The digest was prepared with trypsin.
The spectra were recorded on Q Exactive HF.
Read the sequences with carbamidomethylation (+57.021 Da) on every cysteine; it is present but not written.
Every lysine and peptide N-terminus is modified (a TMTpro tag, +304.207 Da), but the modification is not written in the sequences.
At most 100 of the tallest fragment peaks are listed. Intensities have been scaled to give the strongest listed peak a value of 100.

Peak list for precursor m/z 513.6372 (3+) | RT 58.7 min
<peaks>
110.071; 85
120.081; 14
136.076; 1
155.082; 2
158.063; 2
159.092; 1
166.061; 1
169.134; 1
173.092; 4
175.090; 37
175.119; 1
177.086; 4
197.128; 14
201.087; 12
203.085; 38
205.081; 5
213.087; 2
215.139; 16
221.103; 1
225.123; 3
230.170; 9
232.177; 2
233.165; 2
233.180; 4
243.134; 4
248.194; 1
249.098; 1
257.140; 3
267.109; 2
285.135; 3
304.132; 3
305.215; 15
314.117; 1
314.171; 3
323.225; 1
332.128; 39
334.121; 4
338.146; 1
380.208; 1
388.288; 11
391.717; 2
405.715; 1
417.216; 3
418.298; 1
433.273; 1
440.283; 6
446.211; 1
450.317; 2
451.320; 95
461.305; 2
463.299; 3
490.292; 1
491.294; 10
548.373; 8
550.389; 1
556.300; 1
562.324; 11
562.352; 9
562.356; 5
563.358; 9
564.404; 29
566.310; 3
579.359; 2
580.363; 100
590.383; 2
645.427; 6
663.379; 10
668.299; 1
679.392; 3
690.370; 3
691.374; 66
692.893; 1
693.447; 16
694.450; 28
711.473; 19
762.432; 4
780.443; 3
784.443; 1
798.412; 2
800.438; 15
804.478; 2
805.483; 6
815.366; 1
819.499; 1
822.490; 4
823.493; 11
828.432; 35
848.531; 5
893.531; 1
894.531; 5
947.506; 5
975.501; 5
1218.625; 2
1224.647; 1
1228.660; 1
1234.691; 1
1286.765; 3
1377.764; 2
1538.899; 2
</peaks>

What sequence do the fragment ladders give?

The precursor has m/z 513.6372 and charge 3+, which gives a neutral mass of 1537.890 Da.

y ions in order from the C-terminus, measured from water plus a proton (19.018):
y1 451.320: +432.302 = K(+304.21)
y2 564.404: +113.084 = L/I
y3 711.473: +147.069 = F
y4 848.531: +137.058 = H
What remains between the final y ion and the whole peptide (MH+)? 690.37 = a stretch that the mass alone does not identify

The b-ion series, read from the N-terminus, with a start of 1.007 (one proton):
b1 491.294: +490.287 = W with the terminal +304.21
b3 691.374: +200.080 = a gap that may be A + E (this step gives no order)
b4 828.432: +137.058 = H
b5 975.501: +147.069 = F
Last b ion to whole peptide (MH+, less water): 545.39 = a gap that may be K(+304.21) + L/I (this step gives no order)

Combined: W[gap 200.080]HFLK. These steps give only the mass of each gap. Each L may be isoleucine.

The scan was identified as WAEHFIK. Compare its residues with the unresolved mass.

200.080 Da is AE, whose residues add up to 200.080.
The whole peptide comes to 1537.890 Da, against 1537.890 measured.

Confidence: firm
Matched peaks:
451.320	y1
564.404	y2
711.473	y3
848.531	y4
491.294	b1
691.374	b3
828.432	b4
975.501	b5
694.450	y3-NH3
405.715	b4-H2O++
463.299	a1
663.379	a3
800.438	a4
947.506	a5
1538.899	p
173.092	int AE-CO
201.087	int AE
249.098	int EH-H2O
257.140	int HF-CO
267.109	int EH
285.135	int HF
338.146	int AEH
110.071	immonium H
120.081	immonium F
159.092	immonium W
305.215	intact tag